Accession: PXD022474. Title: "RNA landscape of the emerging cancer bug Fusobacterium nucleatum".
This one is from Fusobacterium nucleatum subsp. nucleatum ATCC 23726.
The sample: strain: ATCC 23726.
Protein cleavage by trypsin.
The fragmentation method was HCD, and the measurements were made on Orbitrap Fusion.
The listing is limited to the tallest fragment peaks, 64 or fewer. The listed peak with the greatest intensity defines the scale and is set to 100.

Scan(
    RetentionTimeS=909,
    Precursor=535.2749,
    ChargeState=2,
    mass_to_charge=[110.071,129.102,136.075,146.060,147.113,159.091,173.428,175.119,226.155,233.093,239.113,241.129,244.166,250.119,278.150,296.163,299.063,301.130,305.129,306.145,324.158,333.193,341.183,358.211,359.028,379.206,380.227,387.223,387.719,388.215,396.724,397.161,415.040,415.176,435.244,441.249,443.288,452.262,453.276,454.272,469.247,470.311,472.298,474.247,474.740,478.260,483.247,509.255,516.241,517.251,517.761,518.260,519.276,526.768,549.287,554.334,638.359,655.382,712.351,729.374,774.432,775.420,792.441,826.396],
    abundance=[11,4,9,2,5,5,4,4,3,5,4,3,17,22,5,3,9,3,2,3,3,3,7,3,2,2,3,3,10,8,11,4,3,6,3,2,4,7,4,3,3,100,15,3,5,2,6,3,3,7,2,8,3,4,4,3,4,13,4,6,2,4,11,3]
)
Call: [+26.0157]-DEIVEVDPK (confidence 30%); or none of these (confidence 70%)
Measured neutral mass: 1068.535 Da
Fragment matches: 129.10 (y1-H2O); 147.11 (y1); 226.16 (y2-H2O); 244.17 (y2); 341.18 (y3-H2O); 483.25 (b4); 526.77 (parent-NH3++); 826.40 (b7)